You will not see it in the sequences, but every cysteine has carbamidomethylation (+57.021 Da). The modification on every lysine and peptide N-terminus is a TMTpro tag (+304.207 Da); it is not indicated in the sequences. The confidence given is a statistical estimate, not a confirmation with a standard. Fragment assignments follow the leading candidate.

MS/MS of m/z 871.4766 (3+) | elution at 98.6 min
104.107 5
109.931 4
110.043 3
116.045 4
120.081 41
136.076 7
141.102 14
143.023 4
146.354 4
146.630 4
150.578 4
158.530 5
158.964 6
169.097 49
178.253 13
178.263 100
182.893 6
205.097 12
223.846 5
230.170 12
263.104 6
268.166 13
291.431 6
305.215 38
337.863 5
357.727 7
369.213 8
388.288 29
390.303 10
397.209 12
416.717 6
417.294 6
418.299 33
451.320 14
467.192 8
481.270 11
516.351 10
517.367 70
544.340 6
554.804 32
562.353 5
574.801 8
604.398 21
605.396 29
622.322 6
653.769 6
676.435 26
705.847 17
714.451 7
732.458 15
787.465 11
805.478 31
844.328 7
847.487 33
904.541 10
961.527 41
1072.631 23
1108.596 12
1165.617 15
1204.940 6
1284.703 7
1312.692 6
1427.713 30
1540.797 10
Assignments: 120.081: immonium F | 141.102: internal PA-CO | 169.097: internal PA | 205.097: internal FG | 263.104: internal FD | 268.166: internal PAV | 305.215: intact tag | 390.303: a1 | 397.209: internal DLPA | 418.299: b1 | 451.320: y1 | 467.192: internal FGFD | 516.351: y2-H2O | 517.367: b2 | 604.398: b3 | 605.396: y3 | 676.435: y4 | 714.451: b4-H2O | 732.458: b4 | 787.465: y5-H2O | 805.478: y5 | 847.487: b5 | 904.541: y6 | 961.527: b6 | 1072.631: y8 | 1108.596: b7 | 1165.617: b8 | 1312.692: b9 | 1427.713: b10 | 1540.797: b11
Shortlist:
- LVSQDNFGFDLPAVEAAT(-18.01)K (prob. 90%)
Molecular formula: C107[13C]14H188N24[15N]4O35
Monoisotopic mass: 2611.4143 Da
Precursor error: -2.4 ppm
Matched intensity: 64%
Bonds covered: 16 of 18
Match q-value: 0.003
Precursor neutral mass: 2611.408 Da

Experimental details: The sample derives from Mus musculus. Sample details: material: heart. Protease used: trypsin. Precursors were fragmented using HCD; instrument: Orbitrap Fusion Lumos.